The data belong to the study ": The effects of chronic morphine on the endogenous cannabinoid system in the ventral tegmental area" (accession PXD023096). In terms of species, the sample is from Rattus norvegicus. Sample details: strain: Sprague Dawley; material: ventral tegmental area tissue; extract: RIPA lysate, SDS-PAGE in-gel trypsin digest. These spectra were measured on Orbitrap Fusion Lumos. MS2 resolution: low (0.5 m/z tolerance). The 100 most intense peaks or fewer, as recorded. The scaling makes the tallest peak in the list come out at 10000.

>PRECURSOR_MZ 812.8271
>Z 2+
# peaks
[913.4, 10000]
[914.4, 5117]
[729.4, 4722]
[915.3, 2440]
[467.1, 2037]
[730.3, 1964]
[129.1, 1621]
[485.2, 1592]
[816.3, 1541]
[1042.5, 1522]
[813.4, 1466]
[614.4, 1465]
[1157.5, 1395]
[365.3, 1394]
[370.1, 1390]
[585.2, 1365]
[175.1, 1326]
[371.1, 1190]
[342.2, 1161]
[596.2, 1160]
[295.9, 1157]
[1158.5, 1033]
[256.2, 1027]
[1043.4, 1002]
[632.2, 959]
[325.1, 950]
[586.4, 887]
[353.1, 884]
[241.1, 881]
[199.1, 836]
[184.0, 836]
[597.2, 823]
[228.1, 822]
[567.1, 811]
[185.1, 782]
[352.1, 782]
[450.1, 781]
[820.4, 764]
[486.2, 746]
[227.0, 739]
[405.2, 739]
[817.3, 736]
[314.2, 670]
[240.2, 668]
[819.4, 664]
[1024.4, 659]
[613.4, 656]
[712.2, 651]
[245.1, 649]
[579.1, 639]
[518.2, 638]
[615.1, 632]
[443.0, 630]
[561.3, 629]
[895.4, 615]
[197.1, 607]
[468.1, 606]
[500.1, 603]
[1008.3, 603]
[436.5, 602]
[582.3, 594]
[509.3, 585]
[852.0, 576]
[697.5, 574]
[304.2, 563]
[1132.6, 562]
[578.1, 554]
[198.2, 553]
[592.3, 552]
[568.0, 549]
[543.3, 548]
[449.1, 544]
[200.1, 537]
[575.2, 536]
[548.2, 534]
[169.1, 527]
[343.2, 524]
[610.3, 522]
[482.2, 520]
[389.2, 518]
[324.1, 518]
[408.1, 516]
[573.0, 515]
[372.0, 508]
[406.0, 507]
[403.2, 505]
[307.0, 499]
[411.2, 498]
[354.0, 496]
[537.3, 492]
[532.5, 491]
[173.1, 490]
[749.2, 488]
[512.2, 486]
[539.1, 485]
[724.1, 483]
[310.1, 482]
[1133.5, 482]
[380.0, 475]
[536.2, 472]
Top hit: GGGS[+79.9663]EDEPSPGGLTER, probability 99%
PTMs: phosphorylation on S4
Chemical formula: C61H98N19O31P
Error: -1.1 ppm
Matched intensity: 42%
Protein: mRNA cap guanine-N(7) methyltransferase (Rnmt, Q5U2U7)
Position in protein: 91-106
Observed mass: 1623.640 Da
Annotated peaks: y1 175.1, y2 304.2, y3 405.2, y4 518.2, y5 575.2, y6 632.2, y7 729.4, y8 816.3, y9 913.4, y10 1042.5, y11 1157.5, b5 468.1, b7 712.2, y10-H2O 1024.4, b4-H3PO4 241.1, b5-H3PO4 370.1, b5-H2O 450.1, b6-H3PO4 485.2, y7+i 730.3, y8+i 817.3, y9+i 914.4, y10+i 1043.4, y11+i 1158.5